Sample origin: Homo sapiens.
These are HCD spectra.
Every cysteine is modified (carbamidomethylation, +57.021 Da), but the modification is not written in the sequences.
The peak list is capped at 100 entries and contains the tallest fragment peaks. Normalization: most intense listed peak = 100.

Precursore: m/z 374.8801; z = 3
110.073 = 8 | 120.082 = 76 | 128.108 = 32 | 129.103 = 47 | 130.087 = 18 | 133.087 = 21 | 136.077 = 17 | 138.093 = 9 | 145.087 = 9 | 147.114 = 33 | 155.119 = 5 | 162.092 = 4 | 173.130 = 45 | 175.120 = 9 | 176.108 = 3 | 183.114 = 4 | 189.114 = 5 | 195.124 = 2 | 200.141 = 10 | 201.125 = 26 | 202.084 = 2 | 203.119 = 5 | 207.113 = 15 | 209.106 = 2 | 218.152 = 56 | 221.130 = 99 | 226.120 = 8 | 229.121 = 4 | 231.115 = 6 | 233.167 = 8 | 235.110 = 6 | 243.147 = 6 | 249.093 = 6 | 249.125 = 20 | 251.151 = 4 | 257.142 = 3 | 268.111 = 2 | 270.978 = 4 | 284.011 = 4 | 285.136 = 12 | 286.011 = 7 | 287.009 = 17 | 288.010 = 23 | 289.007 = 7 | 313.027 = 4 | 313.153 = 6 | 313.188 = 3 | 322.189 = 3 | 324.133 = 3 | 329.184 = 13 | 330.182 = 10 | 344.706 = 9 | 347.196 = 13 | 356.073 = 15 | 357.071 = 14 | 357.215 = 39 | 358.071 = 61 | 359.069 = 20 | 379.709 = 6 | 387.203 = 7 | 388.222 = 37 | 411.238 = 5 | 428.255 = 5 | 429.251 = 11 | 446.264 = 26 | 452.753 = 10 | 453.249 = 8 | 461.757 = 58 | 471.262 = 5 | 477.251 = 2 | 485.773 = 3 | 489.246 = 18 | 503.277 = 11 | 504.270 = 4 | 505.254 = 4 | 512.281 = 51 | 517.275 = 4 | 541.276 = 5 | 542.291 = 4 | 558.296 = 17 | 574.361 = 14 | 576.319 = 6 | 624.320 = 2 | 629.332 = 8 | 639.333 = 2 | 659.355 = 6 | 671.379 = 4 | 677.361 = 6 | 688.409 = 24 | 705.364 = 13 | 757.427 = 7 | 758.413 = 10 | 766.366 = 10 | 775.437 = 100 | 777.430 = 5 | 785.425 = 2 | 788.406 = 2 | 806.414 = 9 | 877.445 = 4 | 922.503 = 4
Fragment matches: 147.114 -> y1 +K, 218.152 -> y2 +A, 347.196 -> y3 +E, 446.264 -> y4 +V, 574.361 -> y5 +K, 688.409 -> y6 +N, 344.706 -> y6^2+, 775.437 -> y7 +S, 388.222 -> y7^2+, 922.503 -> y8 +F, 461.757 -> y8^2+, 512.281 -> y9^2+ +T, 201.125 -> b2 +VT, 677.361 -> b6, 129.103 -> y1-H2O, 130.087 -> y1-NH3, 200.141 -> y2-H2O, 329.184 -> y3-H2O, 428.255 -> y4-H2O, 671.379 -> y6-NH3, 757.427 -> y7-H2O, 452.753 -> y8-H2O^2+, 503.277 -> y9-H2O^2+, 183.114 -> b2-H2O, 330.182 -> b3-H2O, 659.355 -> b6-H2O, 173.130 -> a2, 202.084 -> internal-SN, 207.113 -> internal-FS-CO, 221.130 -> internal-TF-CO, 229.121 -> internal-VE, 231.115 -> internal-TF-H2O, 235.110 -> internal-FS, 243.147 -> internal-NK, 249.125 -> internal-TF, 357.215 -> internal-KVE, 429.251 -> internal-SNKV, 471.262 -> internal-NKVE, 477.251 -> internal-FSNK, 120.082 -> imm(F)
What it could be: {"VTFSNKVEAK": "very strong"}
Formula: C50H83N13O16
Theoretical neutral mass: 1121.6081 Da
Mass error: +9.2 ppm
Intensity explained: 64%
Bonds covered: 9 of 9
Protein match: APOBEC1 complementation factor (A1CF, Q9NQ94)
Location: 101-110
Order not shown by the fragments: none